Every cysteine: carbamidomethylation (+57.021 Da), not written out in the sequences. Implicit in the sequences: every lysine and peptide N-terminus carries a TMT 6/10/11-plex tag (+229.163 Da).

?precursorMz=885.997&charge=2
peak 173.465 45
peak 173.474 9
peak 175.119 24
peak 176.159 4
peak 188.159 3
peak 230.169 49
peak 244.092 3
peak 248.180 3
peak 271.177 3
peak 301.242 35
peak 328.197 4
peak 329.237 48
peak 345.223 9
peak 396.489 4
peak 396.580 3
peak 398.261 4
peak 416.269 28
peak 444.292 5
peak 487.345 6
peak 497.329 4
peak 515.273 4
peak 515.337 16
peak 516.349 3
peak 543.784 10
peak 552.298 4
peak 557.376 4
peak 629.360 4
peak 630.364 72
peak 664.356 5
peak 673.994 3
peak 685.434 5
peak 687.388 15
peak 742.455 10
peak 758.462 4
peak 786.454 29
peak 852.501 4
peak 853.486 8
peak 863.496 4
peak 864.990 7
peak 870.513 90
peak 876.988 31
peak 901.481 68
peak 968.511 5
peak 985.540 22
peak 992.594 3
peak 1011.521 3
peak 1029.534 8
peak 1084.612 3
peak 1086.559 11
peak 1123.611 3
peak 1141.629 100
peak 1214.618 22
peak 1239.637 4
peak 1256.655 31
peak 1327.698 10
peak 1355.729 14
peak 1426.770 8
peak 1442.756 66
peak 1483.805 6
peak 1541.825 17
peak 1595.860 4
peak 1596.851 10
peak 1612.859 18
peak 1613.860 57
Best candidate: VSVN[Deamidated]GVDQGQLVGIR
Certainty: 0.99
Lower-ranked matches: n/a
PTMs: deamidation on N4
Elemental formula: C73[13C]4H132N21[15N]O25
Monoisotopic mass: 1769.9839 Da
Share of listed intensity explained: 79%
Backbone bonds with an ion: 13 of 14
Protein match: lytic cellulose monooxygenase (C4-dehydrogenating) (CTHT_0000930, G0RYX6)
Protein's organism: Chaetomium thermophilum
Measured neutral mass: 1769.979 Da
Peak labels:
1141.629  y11
870.513  y8
630.364  b4
901.481  b7
1442.756  y14
230.169  tag ion
329.237  b1
301.242  a1
876.988  prec-H2O^2
1256.655  y12
786.454  b6
416.269  b2
175.119  y1
1214.618  b10
985.540  y9
515.337  b3
687.388  b5
1355.729  y13
1086.559  b9
1327.698  b11
742.455  y7
345.223  y3
1029.534  b8
1426.770  b12
853.486  y8-NH3
487.345  a3
685.434  y6
968.511  y9-NH3
444.292  y4
398.261  b2-H2O
1239.637  y12-NH3
497.329  b3-H2O
328.197  y3-NH3
758.462  a6
557.376  y5
1011.521  b8-H2O
1084.612  y10
271.177  y2-NH3
244.092  internal DQ
1123.611  y11-H2O

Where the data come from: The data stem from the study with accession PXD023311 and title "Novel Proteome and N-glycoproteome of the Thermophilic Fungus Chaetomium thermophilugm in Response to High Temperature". organism=Thermochaetoides thermophila. Recorded for this sample: strain: CGMCC 3.17990; material: mycelium; medium: CCM medium; time: 3 days growth; temperature: 30, 50 and 55 °C mixed in one TMT set; fraction: 1. The proteins underwent trypsin digestion. Measured on Q Exactive Plus (HCD).